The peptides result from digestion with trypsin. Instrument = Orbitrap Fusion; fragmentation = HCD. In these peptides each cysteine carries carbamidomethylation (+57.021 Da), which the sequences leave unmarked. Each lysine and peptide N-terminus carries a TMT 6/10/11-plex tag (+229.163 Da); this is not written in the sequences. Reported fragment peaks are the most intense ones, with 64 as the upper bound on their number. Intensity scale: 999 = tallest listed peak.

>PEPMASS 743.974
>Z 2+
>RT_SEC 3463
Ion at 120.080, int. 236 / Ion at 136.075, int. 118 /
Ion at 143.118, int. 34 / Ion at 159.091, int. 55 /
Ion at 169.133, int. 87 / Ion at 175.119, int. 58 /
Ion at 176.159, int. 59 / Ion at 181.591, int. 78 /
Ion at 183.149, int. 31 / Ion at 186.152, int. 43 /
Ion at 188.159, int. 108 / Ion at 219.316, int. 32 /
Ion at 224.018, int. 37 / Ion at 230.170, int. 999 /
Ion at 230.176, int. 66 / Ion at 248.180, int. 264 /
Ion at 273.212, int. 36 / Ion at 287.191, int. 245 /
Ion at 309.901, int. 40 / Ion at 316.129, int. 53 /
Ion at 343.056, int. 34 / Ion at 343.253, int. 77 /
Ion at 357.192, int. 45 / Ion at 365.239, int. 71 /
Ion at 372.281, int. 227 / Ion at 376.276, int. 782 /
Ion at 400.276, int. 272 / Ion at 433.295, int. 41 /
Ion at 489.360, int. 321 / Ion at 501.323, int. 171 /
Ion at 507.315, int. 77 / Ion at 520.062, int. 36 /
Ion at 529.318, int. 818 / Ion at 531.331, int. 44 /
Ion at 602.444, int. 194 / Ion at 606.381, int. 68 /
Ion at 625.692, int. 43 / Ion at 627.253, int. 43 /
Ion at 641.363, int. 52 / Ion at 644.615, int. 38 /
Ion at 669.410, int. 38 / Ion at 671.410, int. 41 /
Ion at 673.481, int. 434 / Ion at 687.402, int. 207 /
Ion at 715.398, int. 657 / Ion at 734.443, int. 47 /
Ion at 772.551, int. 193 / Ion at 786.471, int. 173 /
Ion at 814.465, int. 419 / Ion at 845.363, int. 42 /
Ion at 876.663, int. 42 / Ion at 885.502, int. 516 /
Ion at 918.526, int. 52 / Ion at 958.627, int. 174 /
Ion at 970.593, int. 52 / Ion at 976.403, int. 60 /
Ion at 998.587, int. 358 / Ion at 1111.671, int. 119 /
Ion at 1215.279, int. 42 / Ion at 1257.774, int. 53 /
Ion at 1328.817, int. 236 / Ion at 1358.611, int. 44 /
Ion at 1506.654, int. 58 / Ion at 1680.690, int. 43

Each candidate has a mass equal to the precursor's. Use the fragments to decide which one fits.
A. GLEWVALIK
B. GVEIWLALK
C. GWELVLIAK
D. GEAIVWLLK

Candidate A.

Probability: 99%
Peak identities:
ion	m/z
y1	376.28
y2	489.36
y3	602.44
y4	673.48
y5	772.55
y6	958.63
b1	287.19
b2	400.28
b3	529.32
b4	715.40
b5	814.47
b6	885.50
b7	998.59
b8	1111.67
a2	372.28
a3	501.32
a4	687.40
a5	786.47
a7	970.59
int. EW	316.13
int. WVA	357.19
W immonium	159.09
cleaved tag	230.17